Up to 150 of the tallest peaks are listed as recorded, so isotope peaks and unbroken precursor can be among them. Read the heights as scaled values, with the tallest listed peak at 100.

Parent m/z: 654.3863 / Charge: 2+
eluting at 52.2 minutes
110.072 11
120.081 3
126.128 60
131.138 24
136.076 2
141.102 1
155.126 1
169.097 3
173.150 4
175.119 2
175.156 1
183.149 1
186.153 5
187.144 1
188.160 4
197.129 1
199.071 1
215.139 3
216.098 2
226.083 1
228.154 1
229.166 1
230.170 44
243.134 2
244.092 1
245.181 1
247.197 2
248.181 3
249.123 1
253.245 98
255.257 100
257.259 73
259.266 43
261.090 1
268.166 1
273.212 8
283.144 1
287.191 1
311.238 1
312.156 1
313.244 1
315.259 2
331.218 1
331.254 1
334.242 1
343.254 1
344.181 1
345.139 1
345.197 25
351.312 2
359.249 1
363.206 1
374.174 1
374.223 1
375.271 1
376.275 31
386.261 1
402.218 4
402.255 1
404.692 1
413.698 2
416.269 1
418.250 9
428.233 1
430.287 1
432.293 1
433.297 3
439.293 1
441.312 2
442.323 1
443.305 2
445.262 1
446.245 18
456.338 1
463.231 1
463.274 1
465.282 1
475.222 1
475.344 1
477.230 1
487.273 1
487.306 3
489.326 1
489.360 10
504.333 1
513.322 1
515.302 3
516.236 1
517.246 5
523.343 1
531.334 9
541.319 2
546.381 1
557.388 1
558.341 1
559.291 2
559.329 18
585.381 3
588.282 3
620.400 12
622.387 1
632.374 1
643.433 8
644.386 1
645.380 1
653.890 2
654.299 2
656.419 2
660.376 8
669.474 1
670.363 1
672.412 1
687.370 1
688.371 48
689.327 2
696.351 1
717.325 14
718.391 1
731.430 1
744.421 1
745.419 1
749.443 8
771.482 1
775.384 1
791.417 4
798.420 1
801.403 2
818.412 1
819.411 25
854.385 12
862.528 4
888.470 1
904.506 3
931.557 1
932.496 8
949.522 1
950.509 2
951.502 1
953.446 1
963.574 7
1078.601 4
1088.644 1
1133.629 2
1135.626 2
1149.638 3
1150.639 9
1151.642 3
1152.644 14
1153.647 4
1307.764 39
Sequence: (+229.16)-DTLEMIK(+229.16)
Est. probability: 99%
Also possible: none found
Modifications: a TMT 6/10/11-plex tag on the N-terminus and a TMT 6/10/11-plex tag on K7; Molecular formula: C52[13C]8H104N10[15N]2O17S; Monoisotopic mass: 1306.7572 Da; Precursor error: +0.6 ppm; Source protein: Glucose and ribitol dehydrogenase (KIW84_064039, A0A9D5A5M3); Protein's organism: Pisum sativum
Fragment matches:
126.13,reporter ion
131.14,reporter ion
230.17,tag ion
344.18,int(TLE)
345.20,b1
359.25,y1-NH3
374.17,int(LEM)
376.28,y1
418.25,a2
428.23,b2-H2O
446.25,b2
475.22,int(TLEM)
489.36,y2
531.33,a3
541.32,b3-H2O
559.33,b3
620.40,y3
645.38,p-H2O++
660.38,a4
670.36,b4-H2O
688.37,b4
731.43,y4-H2O
749.44,y4
791.42,a5
801.40,b5-H2O
819.41,b5
862.53,y5
904.51,a6
932.50,b6
963.57,y6
1307.76,p

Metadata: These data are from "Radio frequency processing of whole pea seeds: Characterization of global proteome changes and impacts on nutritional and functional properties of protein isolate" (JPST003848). This sample is of Lathyrus oleraceus subsp. oleraceus origin. Conditions of this sample: material: seed protein isolate. The sample was digested using trypsin. Data were collected on Q Exactive.